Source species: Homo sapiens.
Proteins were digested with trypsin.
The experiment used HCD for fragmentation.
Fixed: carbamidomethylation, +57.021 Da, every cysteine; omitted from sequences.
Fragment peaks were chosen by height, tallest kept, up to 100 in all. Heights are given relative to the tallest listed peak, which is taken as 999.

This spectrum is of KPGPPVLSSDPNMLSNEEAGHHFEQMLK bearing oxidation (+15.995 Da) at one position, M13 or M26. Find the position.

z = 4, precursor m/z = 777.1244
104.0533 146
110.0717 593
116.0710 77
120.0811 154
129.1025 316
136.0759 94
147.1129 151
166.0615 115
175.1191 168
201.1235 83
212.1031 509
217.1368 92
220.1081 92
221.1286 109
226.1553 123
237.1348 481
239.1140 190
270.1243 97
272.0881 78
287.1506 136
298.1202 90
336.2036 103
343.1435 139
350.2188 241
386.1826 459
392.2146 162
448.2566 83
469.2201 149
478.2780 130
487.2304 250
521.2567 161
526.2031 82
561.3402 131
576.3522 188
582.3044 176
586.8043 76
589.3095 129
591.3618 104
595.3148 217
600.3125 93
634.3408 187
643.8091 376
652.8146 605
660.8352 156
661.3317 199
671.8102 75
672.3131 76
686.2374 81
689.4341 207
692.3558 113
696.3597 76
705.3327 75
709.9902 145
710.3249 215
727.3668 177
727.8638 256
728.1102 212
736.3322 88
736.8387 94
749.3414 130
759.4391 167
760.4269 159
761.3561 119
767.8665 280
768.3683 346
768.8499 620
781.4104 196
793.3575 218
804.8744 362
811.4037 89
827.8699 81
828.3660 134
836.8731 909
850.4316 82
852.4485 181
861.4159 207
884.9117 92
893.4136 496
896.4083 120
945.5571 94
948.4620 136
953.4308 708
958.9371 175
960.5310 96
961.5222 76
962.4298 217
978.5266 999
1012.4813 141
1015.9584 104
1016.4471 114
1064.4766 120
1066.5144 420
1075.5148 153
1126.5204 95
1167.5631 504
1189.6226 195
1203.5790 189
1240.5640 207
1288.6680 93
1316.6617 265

The site is M26, and the peptide is written KPGPPVLSSDPNMLSNEEAGHHFEQM(+15.99)LK. Agreement with y13++ at 793.3575, y14++ at 836.8731 and y15++ at 893.4136 is found for M26 but not for M13.

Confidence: very strong
Ions assigned:
ion	m/z
b10+	978.53
y14++	836.87
imm. H	110.07
y15++	893.41
y14-CH4SO++	804.87
y1-H2O+	129.10
y13++	793.36
b12++	595.31
y18+++ iso1	710.32
b7+	689.43
y15-CH4SO++	861.42
b13++ iso1	661.33
b12+	1189.62
b6+	576.35
y16++	958.94
b8-NH3+	759.44
b13++	660.84
imm. F	120.08
y1+	147.11
imm. M	104.05
y18+++	709.99
int(PNM)	343.14
y7+	948.46
y14-NH3++	828.37
int(PGPPVL)	561.34
b2+	226.16
y18++	1064.48
y13-CH4SO++	761.36
y17++	1015.96
y12++ iso1	736.84
y6+	811.40
y12++	736.33
int(PGPPV)	448.26
y14-H2O++	827.87
y11++ iso1	672.31
b12-NH3++	586.80
y11++	671.81
Likely co-fragmented peptide: TFHTIGFCPYGPR/2 at m/z 776.87, with y1+ 175.12, b3+ 386.18, b4+ 487.23, y5+ 589.31, b5+ 600.31, y6+ 749.34, y7+ 896.41, y8+ 953.43, y9+ 1066.51, y10+ 1167.56